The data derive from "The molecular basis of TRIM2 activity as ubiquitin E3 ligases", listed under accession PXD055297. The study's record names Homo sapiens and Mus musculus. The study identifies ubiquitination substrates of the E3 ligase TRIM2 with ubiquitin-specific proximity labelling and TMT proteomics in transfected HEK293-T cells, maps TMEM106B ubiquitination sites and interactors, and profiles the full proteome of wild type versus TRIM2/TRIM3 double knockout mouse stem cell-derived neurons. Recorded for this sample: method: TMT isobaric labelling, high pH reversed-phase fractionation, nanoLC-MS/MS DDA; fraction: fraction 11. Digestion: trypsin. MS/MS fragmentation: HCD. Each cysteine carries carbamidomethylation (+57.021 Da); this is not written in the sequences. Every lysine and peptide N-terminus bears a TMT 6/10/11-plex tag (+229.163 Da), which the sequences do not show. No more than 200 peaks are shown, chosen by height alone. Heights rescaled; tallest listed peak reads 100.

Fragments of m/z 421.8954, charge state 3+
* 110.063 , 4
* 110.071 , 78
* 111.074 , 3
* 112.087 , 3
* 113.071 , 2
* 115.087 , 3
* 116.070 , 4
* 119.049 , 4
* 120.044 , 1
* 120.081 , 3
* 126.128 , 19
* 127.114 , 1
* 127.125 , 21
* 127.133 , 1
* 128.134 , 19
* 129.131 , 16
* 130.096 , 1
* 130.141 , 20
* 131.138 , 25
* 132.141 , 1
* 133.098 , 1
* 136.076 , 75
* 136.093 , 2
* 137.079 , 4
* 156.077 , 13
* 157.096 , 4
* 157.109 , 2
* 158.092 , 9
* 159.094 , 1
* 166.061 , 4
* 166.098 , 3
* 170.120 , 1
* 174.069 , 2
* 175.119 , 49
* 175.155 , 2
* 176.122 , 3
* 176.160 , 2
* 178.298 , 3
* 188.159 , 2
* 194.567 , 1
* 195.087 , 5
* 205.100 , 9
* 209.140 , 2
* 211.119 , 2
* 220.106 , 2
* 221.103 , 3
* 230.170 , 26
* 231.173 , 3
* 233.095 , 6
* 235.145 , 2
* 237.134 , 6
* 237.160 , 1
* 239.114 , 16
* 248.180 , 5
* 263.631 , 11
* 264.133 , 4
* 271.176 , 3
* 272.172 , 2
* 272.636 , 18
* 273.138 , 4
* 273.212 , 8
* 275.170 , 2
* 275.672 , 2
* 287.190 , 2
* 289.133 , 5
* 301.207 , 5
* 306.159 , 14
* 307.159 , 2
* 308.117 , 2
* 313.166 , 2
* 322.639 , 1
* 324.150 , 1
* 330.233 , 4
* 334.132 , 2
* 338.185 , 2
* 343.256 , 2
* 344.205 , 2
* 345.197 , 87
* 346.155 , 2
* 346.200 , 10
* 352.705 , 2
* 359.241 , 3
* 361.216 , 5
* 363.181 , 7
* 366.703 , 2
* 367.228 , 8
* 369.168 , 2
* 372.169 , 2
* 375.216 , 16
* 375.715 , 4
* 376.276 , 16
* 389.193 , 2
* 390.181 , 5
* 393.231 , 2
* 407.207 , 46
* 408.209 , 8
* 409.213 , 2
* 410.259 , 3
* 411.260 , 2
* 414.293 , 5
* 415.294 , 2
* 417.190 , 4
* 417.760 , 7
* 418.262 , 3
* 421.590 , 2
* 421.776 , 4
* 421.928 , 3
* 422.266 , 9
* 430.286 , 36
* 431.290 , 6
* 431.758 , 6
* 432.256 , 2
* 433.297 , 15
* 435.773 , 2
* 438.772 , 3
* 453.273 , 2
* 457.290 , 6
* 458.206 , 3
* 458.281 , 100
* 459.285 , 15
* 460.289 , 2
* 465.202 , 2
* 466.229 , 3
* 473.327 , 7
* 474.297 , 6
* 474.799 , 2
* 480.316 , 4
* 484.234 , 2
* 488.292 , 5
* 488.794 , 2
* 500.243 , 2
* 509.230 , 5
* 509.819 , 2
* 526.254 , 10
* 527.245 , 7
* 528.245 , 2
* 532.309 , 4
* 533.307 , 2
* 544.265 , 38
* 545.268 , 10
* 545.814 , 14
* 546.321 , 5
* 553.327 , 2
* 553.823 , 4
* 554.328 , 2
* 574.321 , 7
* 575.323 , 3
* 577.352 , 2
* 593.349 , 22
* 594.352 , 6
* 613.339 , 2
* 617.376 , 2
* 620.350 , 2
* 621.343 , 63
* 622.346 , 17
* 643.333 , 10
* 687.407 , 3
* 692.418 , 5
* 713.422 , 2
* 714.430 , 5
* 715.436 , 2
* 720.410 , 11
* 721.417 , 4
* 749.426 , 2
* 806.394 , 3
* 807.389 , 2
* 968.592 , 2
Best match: DLYVHTMR
Estimated probability: 99%
Alternative assignments: n/a
PTMs: only the fixed ones | Elemental formula: C53[13C]4H91N14[15N]O15S | Theoretical neutral mass: 1262.6644 Da | Matched intensity: 72% | Bond coverage: 7 of 7 | Neutral mass: 1262.664 Da | Order not fixed by the main ion series: none
Assigned peaks: H immonium 110.071, H immonium isotope 111.074, R-NH3 immonium 112.087, reporter ion 126.128, reporter ion 127.125, reporter ion 127.133, reporter ion 128.134, reporter ion 129.131, reporter ion 130.141, reporter ion 131.138, reporter ion isotope 132.141, Y immonium 136.076, Y immonium isotope 137.079, y1-H2O 157.109, y1-NH3 158.092, y1-NH3 isotope 159.094, y1 175.119, y1 isotope 176.122, int(TM-CO) 205.100, int(VH-CO) 209.140, int(HT-CO) 211.119, int(HT-H2O) 221.103, tag ion 230.170, tag ion isotope 231.173, int(TM) 233.095, int(VH) 237.134, int(HT) 239.114, y4-H2O++ 263.631, y4-H2O++ isotope 264.133, y4++ 272.636, y4++ isotope 273.138, y2-NH3 289.133, y2 306.159, y2 isotope 307.159, y5-H2O++ 313.166, b1 345.197, b1 isotope 346.200, y3-H2O 389.193, y3-NH3 390.181, y3 407.207, y3 isotope 408.209, y3 2nd isotope 409.213, a2 430.286, a2 isotope 431.290, b2 458.281, b2 isotope 459.285, b2 2nd isotope 460.289, y4-H2O 526.254, y4 544.265, y4 isotope 545.268, a3 593.349, a3 isotope 594.352, b3 621.343, b3 isotope 622.346, y5 643.333, a4 692.418, b4 720.410, b4 isotope 721.417, y6 806.394